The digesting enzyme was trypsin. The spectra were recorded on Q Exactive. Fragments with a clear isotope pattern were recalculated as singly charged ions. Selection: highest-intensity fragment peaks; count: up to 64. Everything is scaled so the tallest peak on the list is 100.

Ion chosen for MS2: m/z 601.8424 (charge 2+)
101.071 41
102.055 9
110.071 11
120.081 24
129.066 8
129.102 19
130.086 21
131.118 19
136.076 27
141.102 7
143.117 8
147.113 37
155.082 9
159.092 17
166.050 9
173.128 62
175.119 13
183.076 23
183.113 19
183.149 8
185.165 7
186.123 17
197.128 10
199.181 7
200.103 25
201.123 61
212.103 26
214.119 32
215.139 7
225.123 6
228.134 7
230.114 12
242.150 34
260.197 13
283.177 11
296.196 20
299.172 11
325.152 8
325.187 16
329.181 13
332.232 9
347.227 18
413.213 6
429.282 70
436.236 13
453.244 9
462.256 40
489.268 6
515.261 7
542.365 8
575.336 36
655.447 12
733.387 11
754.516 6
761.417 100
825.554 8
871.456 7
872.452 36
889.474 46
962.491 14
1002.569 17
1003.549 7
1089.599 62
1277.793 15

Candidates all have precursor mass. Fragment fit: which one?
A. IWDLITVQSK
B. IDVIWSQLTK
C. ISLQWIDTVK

Which one? C, ISLQWIDTVK. Matching the b and y ions to the spectrum gives 2 for A, 2 for B and 9 for C.

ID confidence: high
Peak identities:
m/z 101.07: immonium Q
m/z 129.10: y1-18
m/z 130.09: y1-17
m/z 147.11: y1
m/z 159.09: immonium W
m/z 173.13: a2
m/z 183.11: b2-18
m/z 201.12: b2
m/z 242.15: LQ internal
m/z 296.20: b3-18
m/z 329.18: SLQ internal
m/z 347.23: y3
m/z 436.24: y7-18(2+)
m/z 462.26: y4
m/z 515.26: SLQW internal
m/z 575.34: y5
m/z 761.42: y6
m/z 871.46: y7-18
m/z 872.45: y7-17
m/z 889.47: y7
m/z 1002.57: y8
m/z 1089.60: y9